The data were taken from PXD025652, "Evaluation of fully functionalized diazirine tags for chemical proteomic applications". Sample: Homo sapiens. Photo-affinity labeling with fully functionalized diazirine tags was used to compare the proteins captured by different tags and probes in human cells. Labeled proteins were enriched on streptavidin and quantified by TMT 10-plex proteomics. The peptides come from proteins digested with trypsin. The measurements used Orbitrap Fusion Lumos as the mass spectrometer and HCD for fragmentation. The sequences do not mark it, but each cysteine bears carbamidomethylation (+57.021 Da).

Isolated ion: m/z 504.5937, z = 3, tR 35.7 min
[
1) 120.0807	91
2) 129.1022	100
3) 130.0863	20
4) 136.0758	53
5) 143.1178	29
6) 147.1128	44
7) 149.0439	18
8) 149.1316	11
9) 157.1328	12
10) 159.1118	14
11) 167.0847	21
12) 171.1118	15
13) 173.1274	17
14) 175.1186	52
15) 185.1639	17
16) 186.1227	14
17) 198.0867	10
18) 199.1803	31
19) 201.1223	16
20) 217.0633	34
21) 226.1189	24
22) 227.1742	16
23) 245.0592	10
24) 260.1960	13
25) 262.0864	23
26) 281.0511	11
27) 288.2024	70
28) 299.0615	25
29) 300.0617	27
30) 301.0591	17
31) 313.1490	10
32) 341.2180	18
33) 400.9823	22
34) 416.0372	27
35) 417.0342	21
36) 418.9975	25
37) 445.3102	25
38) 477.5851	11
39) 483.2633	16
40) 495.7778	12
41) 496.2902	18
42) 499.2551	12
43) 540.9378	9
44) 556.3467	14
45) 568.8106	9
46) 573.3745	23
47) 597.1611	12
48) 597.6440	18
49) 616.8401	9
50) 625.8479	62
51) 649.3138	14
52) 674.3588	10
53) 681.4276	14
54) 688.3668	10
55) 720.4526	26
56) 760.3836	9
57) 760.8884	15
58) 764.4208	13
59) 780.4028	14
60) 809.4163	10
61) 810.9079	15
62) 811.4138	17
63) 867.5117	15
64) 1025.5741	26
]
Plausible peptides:
  M[Oxidation]NPQSAFFQGKLK - 0.99
Modifications: oxidation on M1 | Chemical formula: C68H106N18O19S | Monoisotopic mass: 1510.7602 Da | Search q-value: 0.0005 | Species: Homo sapiens | Measured neutral mass: 1510.759 Da
What each peak is:
| m/z | ion |
|---|---|
| 120.0807 | imm(F) |
| 129.1022 | y1-H2O |
| 130.0863 | y1-NH3 |
| 147.1128 | y1 |
| 198.0867 | b2-CH4SO |
| 245.0592 | b2-NH3 |
| 260.1960 | y2 |
| 262.0864 | b2 |
| 313.1490 | PQS internal |
| 445.3102 | y4 |
| 483.2633 | precursor-CH4SO^3 |
| 556.3467 | y5-NH3 |
| 568.8106 | y10-NH3^2 |
| 573.3745 | y5 |
| 616.8401 | y11-H2O^2 |
| 625.8479 | y11^2 |
| 674.3588 | y12-NH3^2 |
| 720.4526 | y6 |
| 867.5117 | y7 |
| 1025.5741 | y9 |